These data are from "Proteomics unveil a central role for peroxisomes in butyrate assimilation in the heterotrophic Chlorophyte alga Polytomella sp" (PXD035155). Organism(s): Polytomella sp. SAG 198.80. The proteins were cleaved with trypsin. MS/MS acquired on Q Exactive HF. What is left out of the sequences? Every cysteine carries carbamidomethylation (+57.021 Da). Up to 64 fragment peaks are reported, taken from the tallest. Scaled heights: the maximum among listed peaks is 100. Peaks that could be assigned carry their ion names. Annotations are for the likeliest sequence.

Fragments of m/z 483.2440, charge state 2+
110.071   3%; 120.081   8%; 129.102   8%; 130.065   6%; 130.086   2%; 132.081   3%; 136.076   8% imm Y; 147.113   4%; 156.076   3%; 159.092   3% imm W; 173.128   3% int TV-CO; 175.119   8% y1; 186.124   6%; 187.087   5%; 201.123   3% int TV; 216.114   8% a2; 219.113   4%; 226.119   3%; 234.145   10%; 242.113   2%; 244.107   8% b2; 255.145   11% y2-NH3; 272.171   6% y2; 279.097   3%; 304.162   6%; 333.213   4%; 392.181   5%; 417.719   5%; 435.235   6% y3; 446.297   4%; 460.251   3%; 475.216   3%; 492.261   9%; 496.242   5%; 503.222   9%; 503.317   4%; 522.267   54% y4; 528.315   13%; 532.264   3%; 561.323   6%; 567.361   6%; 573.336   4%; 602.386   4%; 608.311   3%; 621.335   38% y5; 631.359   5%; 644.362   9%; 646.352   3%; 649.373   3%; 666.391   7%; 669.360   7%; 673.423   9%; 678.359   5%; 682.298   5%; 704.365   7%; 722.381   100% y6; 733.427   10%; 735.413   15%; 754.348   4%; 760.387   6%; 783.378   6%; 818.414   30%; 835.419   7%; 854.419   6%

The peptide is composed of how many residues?
8 residues.

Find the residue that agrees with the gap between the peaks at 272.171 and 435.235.
Subtraction gives 163.064, which matches the residue mass of tyrosine (Y) (163.063).

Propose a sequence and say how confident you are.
{"GWTVSYPR": 0.99}

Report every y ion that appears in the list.
y1, y2, y3, y4, y5 and y6.

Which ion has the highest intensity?
The ion at m/z 722.381 is y6, corresponding to the last 6 residues (TVSYPR), charge 1+.